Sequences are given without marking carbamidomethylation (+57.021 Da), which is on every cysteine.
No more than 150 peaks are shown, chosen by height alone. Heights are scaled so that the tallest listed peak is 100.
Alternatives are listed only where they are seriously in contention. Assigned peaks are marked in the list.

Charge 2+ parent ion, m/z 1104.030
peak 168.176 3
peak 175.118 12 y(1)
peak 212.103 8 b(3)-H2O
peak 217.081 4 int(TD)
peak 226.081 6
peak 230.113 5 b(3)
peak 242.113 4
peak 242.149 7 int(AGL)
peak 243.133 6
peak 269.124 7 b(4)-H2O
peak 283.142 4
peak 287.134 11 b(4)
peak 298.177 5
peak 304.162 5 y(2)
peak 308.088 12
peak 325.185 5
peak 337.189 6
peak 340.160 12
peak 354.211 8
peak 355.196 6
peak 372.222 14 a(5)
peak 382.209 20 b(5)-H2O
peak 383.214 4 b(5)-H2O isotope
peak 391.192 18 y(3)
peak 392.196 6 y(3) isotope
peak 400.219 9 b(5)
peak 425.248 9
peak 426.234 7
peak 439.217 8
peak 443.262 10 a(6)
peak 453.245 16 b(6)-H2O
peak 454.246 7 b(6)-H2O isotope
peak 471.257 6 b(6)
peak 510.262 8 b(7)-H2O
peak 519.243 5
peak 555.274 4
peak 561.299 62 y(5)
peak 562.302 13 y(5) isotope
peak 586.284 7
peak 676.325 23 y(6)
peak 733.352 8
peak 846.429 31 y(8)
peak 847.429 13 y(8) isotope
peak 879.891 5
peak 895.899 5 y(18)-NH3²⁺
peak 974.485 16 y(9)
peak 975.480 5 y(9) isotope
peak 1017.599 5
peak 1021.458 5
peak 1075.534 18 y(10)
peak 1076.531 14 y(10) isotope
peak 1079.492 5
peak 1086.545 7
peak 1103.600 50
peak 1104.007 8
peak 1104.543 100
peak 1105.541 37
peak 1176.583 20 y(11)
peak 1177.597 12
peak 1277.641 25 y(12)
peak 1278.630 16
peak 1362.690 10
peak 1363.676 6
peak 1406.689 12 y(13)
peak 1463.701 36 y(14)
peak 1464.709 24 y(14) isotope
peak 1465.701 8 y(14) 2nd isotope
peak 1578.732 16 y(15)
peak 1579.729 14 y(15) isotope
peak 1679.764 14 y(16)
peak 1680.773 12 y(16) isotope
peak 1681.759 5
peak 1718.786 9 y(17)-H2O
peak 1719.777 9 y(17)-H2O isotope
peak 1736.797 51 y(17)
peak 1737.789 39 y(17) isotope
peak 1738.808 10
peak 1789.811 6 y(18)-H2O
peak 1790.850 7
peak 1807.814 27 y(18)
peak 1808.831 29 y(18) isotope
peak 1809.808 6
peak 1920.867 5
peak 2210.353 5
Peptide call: GTAGLAGTDGETTTQGLDGLSER (99%)
Molecular formula: C88H147N27O39; Share of listed intensity explained: 63%; Bond coverage: 18 of 22; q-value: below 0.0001

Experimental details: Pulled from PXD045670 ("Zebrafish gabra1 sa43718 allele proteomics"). The biological source of the sample is Danio rerio. Proteomics of whole brain homogenates from zebrafish larvae carrying the gabra1 sa43718 nonsense allele compared with wildtype siblings. Pools of nine brains per genotype with two biological replicates were analysed to find proteins with abnormal expression after loss of gabra1 function. Conditions of this sample: material: whole brain homogenate. Digestion was done with trypsin. Spectra were acquired on Q Exactive.